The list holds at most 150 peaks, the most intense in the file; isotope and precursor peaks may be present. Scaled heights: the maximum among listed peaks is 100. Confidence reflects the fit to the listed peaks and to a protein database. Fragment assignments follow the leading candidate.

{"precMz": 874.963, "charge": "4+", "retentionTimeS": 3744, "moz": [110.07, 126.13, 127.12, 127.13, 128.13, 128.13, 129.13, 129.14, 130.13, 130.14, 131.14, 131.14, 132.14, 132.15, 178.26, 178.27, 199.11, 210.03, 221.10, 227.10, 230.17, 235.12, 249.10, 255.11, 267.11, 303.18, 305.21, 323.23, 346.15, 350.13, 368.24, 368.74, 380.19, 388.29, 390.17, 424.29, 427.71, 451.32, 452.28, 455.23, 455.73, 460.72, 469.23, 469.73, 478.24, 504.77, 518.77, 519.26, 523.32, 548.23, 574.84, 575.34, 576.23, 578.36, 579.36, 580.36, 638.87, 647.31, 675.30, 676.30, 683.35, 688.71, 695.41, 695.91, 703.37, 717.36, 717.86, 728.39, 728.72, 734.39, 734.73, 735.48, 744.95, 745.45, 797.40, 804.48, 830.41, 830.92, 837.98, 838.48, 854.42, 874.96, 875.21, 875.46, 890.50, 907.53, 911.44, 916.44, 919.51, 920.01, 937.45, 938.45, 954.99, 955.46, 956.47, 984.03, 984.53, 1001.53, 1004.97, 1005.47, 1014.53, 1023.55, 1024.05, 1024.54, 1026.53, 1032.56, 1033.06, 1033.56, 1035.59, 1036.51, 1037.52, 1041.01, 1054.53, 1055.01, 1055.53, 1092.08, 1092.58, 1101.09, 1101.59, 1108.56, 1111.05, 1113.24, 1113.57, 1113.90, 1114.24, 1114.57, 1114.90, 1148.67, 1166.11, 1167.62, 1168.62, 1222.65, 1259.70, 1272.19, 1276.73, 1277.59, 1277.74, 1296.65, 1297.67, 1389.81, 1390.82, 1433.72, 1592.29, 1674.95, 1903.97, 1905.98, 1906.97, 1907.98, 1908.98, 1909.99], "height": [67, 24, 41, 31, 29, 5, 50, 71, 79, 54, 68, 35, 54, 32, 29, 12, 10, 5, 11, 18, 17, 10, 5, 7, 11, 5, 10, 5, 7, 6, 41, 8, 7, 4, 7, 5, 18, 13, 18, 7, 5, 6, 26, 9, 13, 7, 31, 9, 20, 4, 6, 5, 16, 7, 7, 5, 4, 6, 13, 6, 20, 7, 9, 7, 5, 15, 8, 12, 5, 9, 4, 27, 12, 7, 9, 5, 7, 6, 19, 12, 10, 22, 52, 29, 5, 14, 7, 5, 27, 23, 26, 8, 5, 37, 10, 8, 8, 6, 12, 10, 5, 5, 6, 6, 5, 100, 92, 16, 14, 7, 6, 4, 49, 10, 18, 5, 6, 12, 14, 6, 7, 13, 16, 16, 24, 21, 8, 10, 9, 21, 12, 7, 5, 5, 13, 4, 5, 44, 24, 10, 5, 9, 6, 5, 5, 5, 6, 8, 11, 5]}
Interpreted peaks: 451.32 = y1; 735.48 = y3; 368.24 = y3++; 907.53 = y5; 303.18 = y5+++; 1035.59 = y6; 1148.67 = y7; 574.84 = y7++; 1276.73 = y8; 638.87 = y8++; 1389.81 = y9; 695.41 = y9++; 744.95 = y10++; 1674.95 = y12; 837.98 = y12++; 919.51 = y13++; 984.03 = y14++; 1032.56 = y15++; 688.71 = y15+++; 1101.09 = y16++; 734.39 = y16+++; 452.28 = b1; 523.32 = b2; 683.35 = b3; 797.40 = b4; 854.42 = b5; 955.46 = b6; 1054.53 = b7; 1167.62 = b8; 1296.65 = b9; 1433.72 = b10; 717.36 = b10++; 830.41 = b12++; 1004.97 = b15++; 1111.05 = b17++; 890.50 = y5-NH3; 1259.70 = y8-NH3; 1023.55 = y15-H2O++; 1092.08 = y16-H2O++; 937.45 = b6-H2O; 424.29 = a1; 1026.53 = a7; 874.96 = p++++; 199.11 = int. PE-CO; 227.10 = int. PE; 235.12 = int. HP; 249.10 = int. EH-H2O; 267.11 = int. EH; 350.13 = int. EYG; 380.19 = int. IEH; 390.17 = int. PEY; 576.23 = int. PEYGE; 675.30 = int. PEYGEV; 110.07 = H immonium; 305.21 = tag ion; 126.13 = reporter; 127.12 = reporter; 127.13 = reporter; 128.13 = reporter; 128.13 = reporter; 129.13 = reporter; 129.14 = reporter; 130.13 = reporter; 130.14 = reporter; 131.14 = reporter; 131.14 = reporter; 132.14 = reporter; 132.15 = reporter; 368.74 = y3++ iso1; 575.34 = y7++ iso1; 676.30 = int. PEYGEV iso1; 695.91 = y9++ iso1; 717.86 = b10++ iso1; 734.73 = y16+++ iso1; 745.45 = y10++ iso1; 838.48 = y12++ iso1; 875.21 = p++++ iso1; 875.46 = p++++ iso2; 920.01 = y13++ iso1; 938.45 = b6-H2O iso1; 956.47 = b6 iso1; 984.53 = y14++ iso1; 1005.47 = b15++ iso1; 1024.05 = y15-H2O++ iso1; 1024.54 = y15-H2O++ iso2; 1033.06 = y15++ iso1; 1033.56 = y15++ iso2; 1055.53 = b7 iso1; 1092.58 = y16-H2O++ iso1; 1101.59 = y16++ iso1; 1168.62 = b8 iso1; 1297.67 = b9 iso1; 1390.82 = y9 iso1
Best hit: [TMTpro]-FAC[Carbamidomethyl]NGTVIEHPEYGEVIQLQGDQRK[TMTpro], probability 99%
Modifications: a TMTpro tag on the N-terminus, carbamidomethylation on C3 and a TMTpro tag on K25
Formula: C141[13C]14H244N38[15N]4O47S
Explained intensity: 78%
Backbone bonds with an ion: 21 of 24
Measured neutral mass: 3495.823 Da
Order not shown by the fragments: G14-E15, G21-D22, Q23-R24

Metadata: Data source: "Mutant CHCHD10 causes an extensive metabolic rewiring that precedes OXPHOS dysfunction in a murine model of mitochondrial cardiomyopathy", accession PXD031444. The material is from Mus musculus. Experimental condition: material: heart. The sample was digested using trypsin. Run on Orbitrap Fusion Lumos, fragmented with HCD.